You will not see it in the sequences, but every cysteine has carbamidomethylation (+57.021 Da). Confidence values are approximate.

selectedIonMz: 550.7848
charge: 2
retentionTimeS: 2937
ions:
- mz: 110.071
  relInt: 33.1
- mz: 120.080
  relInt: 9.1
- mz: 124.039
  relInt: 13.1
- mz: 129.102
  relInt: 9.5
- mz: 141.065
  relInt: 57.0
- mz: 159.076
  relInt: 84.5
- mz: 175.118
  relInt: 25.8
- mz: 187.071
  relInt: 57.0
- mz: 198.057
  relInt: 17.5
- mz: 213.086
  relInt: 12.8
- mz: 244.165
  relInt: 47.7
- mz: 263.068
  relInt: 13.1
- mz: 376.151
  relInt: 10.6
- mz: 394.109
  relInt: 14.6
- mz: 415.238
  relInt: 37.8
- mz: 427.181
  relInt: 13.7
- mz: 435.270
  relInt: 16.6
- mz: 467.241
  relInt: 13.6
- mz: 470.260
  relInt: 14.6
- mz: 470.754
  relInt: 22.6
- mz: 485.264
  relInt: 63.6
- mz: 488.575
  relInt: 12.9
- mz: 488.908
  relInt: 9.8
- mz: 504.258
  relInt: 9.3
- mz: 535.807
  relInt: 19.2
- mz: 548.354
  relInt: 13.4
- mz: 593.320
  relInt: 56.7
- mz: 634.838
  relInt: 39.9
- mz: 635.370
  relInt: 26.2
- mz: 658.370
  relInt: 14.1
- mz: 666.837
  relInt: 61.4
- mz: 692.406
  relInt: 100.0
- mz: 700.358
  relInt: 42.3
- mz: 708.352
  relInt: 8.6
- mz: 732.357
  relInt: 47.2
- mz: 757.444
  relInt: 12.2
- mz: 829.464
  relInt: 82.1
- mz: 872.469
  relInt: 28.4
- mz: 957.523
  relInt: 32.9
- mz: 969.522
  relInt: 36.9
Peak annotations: {"y2 +PK": 244.17, "y6": 658.37, "y7 +V": 757.44, "y8 +D": 872.47, "y9 +P": 969.52, "y9 2+": 485.26, "y1-H2O": 129.10}
Suggested sequence: MPDVDISVPK (almost certain, 99%)
Elemental formula: C48H81N11O16S | Calculated mass: 1099.5583 Da | Mass error: -3.0 ppm | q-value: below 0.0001 | Protein: Neuroblast differentiation-associated protein AHNAK (AHNAK, Q09666) | Protein positions: 5145-5154 | Neutral mass: 1099.555 Da | Residues whose order the peaks leave open: D5-V8, P9-K10
Likely interfering peptide: GEMM[+15.9949]DLQHGSLFLR, charge 3, m/z 550.60; its peaks: y1 175.12, b2 187.07, y3 435.27, y4 548.35, y6 692.41, y7 829.46, y8 957.52

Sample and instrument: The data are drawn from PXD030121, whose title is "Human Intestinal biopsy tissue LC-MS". Taxon: Homo sapiens. Sample conditions: material: colon biopsy tissue; clinical group: severe ulcerative colitis; treatment: none (no infliximab history). Protease used: trypsin. Instrument: Orbitrap Exploris 480 (fragmentation by HCD).